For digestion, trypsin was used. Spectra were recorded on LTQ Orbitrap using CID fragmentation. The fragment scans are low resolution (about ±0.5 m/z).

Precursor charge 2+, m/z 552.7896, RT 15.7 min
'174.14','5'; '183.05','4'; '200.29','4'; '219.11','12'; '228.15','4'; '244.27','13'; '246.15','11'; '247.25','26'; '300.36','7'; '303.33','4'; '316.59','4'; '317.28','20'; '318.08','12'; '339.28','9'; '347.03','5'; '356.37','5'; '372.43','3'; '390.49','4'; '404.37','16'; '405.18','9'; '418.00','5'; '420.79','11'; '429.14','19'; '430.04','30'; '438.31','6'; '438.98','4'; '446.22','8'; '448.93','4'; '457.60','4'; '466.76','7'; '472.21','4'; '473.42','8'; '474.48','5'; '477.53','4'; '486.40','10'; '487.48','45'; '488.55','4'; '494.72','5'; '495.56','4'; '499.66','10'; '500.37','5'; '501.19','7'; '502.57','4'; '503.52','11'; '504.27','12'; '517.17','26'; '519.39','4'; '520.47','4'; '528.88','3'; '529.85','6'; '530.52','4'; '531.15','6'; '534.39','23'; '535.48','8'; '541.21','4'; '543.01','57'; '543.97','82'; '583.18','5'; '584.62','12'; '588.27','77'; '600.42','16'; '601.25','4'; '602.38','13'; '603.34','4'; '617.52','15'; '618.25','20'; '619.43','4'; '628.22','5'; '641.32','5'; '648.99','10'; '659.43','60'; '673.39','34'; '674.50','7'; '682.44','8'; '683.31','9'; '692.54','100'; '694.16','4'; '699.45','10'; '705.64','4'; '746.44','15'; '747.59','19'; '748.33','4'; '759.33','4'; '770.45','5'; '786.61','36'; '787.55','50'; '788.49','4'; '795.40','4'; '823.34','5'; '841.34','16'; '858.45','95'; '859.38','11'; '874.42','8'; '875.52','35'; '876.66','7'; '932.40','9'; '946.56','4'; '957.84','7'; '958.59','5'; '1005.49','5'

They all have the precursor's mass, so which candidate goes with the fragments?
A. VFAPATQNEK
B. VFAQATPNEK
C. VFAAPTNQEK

Choose B, VFAQATPNEK.

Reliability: 99%
Matched peaks:
ion	m/z
y4	487.48
y5	588.27
y6	659.43
y7	787.55
y8	858.45
y8++	430.04
y9	1005.49
y9++	503.52
b2	247.25
b4	446.22
b5	517.17
b6	618.25
y6-H2O	641.32
y7-NH3	770.45
b3-H2O	300.36
b4-NH3	429.14
b5-NH3	500.37
b6-H2O	600.42
a2	219.11
prec-H2O++	543.97
y4 isotope	488.55
b6 isotope	619.43
y7 isotope	788.49
y8 isotope	859.38